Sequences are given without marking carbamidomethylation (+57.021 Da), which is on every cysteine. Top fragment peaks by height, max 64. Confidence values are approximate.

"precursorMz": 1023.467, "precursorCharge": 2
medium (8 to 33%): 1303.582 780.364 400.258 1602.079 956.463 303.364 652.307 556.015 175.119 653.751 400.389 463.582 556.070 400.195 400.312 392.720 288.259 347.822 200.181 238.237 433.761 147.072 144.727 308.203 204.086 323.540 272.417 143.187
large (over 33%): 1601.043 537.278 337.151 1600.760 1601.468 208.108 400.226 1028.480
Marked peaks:
  175.119 y1 +R
  537.278 y5
  652.307 y6 +D
  780.364 y7 +Q
  1028.480 y9 +TF
  208.108 b2-18
  337.151 b3-17
Putative IDs:
* QPQSSTNFQTFQDSGFAR [highly likely]
Mods: none | Calculated mass: 2044.9239 Da | Share of listed intensity explained: 33% | Cleavages seen: 5 of 17 | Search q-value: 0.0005 | Precursor neutral mass: 2044.919 Da

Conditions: In terms of species, the sample is from Schistosoma mansoni. Experimental condition: material: esophageal fragment of adult worm; time: adult, 45 days after mouse infection. The proteins had been digested by trypsin. The data come from Q Exactive HF.